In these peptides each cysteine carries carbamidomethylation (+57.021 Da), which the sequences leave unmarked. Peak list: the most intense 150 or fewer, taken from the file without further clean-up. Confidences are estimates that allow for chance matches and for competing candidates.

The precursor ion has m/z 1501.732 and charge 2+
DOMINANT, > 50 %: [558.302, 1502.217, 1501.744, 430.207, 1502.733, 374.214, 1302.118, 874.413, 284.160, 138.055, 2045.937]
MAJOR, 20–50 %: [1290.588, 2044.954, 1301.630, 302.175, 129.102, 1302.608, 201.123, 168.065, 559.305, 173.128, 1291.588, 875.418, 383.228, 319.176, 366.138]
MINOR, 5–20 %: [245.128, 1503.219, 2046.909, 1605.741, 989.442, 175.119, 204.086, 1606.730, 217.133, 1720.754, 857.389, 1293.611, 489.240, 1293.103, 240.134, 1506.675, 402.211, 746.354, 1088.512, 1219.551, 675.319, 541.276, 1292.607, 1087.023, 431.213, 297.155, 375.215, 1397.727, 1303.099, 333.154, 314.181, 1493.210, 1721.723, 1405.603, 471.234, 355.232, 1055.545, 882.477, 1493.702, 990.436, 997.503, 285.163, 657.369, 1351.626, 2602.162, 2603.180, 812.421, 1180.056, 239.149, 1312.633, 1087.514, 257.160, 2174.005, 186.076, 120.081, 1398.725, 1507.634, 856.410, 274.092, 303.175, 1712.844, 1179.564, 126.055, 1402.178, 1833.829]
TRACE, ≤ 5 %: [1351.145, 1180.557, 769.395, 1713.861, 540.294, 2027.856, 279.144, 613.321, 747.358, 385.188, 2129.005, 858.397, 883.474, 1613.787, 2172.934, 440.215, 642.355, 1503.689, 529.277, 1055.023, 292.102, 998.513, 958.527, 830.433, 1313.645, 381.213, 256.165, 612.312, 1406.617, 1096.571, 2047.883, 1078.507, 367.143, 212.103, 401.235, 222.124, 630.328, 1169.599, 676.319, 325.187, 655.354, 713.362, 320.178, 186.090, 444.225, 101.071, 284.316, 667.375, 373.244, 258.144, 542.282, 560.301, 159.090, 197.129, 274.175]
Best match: SLTVPFGQKPNIDVTDAMVDQAWDAQR, high
PTMs: none; Formula: C131H204N36O43S; Share of listed intensity explained: 55%; Measured neutral mass: 3001.449 Da; Cleavage: one end was not made by the enzyme; Residues whose order the peaks leave open: S1-L2, P5-F6, G7-Q8, P10-N11, A25-Q26
Interpreted peaks:
558.302: internal-PFGQK
430.207: internal-PFGQ
374.214: y3
874.413: y7
284.160: b3-H2O
1290.588: y11
2044.954: y18
1301.630: y23 2+
302.175: b3
201.123: b2
559.305: internal-PFGQK isotope
173.128: a2
1291.588: y11 isotope
875.418: y7 isotope
383.228: b4-H2O
245.128: internal-PF
1605.741: y14
989.442: y8
175.119: y1
217.133: internal-PF-CO
1720.754: y15
857.389: y7-NH3
1293.611: y23-H2O 2+ 2nd isotope
489.240: y4
1293.103: y23-H2O 2+ isotope
1506.675: y13
746.354: y6
1088.512: y9
1219.551: y10
675.319: y5
1292.607: y23-H2O 2+
1087.023: y19 2+
431.213: internal-PFGQ isotope
375.215: y3 isotope
1397.727: b13
333.154: internal-FGQ
314.181: internal-GQK
1493.210: prec-NH3 2+
1405.603: y12
471.234: y4-H2O
1493.702: prec-NH3 2+ isotope
285.163: b3-H2O isotope
812.421: b8-H2O
257.160: internal-QK
120.081: immonium F
1398.725: b13 isotope
856.410: y7-H2O
303.175: b3 isotope
1179.564: y21 2+
1833.829: y16
1351.145: y24 2+
747.358: y6 isotope
858.397: y7-NH3 isotope
440.215: internal-PNID
958.527: b9
830.433: b8
1406.617: y12 isotope
1078.507: y19-NH3 2+
212.103: internal-PN
401.235: b4
676.319: y5 isotope
325.187: internal-PNI
655.354: internal-PFGQKP
101.071: immonium Q
373.244: a4
159.090: immonium W
197.129: internal-VP
274.175: a3

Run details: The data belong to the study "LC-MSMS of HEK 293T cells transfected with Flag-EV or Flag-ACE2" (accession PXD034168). Sample source (organism): Homo sapiens. Sample conditions: strain: HEK293T; material: cell lysate; genotype: Flag-ACE2 overexpression; treatment: bait: Flag-ACE2; extract: anti-FLAG M2 immunoprecipitation, whole gel lane. The proteins were cleaved with trypsin. Data were collected with HCD fragmentation on Q Exactive HF.